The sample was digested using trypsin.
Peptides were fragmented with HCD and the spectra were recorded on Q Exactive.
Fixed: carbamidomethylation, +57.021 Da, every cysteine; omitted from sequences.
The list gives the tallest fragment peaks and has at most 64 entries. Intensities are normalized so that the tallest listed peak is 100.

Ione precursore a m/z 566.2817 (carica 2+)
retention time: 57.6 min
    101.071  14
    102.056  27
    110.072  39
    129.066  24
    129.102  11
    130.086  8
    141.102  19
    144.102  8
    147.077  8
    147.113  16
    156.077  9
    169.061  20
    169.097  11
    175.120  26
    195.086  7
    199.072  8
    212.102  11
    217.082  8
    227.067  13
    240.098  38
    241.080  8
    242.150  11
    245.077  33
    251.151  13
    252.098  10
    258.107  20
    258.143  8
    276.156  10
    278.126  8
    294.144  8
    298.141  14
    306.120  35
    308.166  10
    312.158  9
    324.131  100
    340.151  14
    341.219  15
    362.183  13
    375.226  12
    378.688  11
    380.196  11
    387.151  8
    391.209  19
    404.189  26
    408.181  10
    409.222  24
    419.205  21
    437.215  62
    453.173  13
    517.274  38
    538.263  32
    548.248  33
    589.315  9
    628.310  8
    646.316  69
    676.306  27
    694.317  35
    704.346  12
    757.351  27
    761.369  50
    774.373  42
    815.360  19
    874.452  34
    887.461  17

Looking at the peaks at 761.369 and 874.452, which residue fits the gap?
gap=113.083; residue=leucine or isoleucine (L/I); residue mass=113.084

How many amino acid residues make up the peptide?
It contains 10 residues.

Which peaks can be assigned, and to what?
y1 at 147.113, y2 at 276.156, y3 at 375.226, y5 at 589.315, y6 at 704.346, y7 at 761.369, y8 at 874.452, b2 at 258.107, y1-H2O at 129.102, y1-NH3 at 130.086, y2-H2O at 258.143, b2-H2O at 240.098, b2-NH3 at 241.080, a1 at 102.056, internal GDDV at 387.151, immonium Q at 101.071

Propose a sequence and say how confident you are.
1) EQLGDDVVEK | 99%
Apparently also in the isolation window: EDLQELNDR [z=2] - y1 at 175.120, b2 at 245.077, y3 at 404.189, y4 at 517.274, y5 at 646.316, y6 at 774.373, y7 at 887.461